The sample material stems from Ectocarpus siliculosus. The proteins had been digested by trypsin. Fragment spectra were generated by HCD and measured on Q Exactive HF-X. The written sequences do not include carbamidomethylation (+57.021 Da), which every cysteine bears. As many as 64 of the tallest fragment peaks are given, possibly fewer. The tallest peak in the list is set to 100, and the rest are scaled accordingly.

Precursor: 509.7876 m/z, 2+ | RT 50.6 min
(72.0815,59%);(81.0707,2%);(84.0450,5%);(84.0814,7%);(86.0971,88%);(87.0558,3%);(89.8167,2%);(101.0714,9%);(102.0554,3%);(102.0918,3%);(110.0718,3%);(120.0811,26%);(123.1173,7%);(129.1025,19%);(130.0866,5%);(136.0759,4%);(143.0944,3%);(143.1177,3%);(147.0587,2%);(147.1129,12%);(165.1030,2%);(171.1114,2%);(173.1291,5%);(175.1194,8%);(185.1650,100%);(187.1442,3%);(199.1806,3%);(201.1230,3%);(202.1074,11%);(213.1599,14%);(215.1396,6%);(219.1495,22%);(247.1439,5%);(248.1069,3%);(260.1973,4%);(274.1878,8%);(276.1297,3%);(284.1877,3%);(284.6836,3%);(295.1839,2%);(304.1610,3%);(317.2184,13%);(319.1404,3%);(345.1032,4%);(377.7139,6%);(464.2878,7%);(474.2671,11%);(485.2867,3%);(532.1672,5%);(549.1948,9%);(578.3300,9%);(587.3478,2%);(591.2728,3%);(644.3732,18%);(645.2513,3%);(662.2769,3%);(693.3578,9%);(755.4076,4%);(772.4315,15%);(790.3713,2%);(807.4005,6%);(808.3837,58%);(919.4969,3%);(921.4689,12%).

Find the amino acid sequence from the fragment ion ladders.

The precursor ion (m/z 509.7876, charge 2+) has a neutral mass of 1017.561 Da.

Series: y; read from: C-terminus; start: water plus a proton (19.018):
y1 175.1194: +156.1016 = R
y2 304.1610: +129.0416 = E
y4 474.2671: +170.1061 = maybe A + V, or G + L/I; order not shown
y5 587.3478: +113.0807 = L/I
y6 644.3732: +57.0254 = G
y7 772.4315: +128.0583 = Q
y8 919.4969: +147.0654 = F
Difference between MH+ and the last y ion: 99.07 = V

These steps get as far as VFQGL{170.1061}ER, leaving the gaps open. L is written for L/I.

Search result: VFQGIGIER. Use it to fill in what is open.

GI weighs 170.106, for the gap of 170.1061.
Its calculated mass is 1017.561 Da, and the precursor gives 1017.561.

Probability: 99%
Peak labels: 86.0971 (imm(L/I)), 72.0815 (imm(V)), 120.0811 (imm(F)), 219.1495 (a2), 644.3732 (y6), 772.4315 (y7), 474.2671 (y4), 101.0714 (imm(Q)), 175.1194 (y1), 377.7139 (y7-H2O++), 84.0450 (imm(E-H2O)), 247.1439 (b2), 755.4076 (y7-NH3), 304.1610 (y2), 102.0554 (imm(E)), 919.4969 (y8), 587.3478 (y5)
Likely interfering peptide: VINDNFGIK (2+), giving 147.1129 (y1), 213.1599 (b2), 260.1973 (y2), 317.2184 (y3), 464.2878 (y4), 578.3300 (y5), 693.3578 (y6), 807.4005 (y7)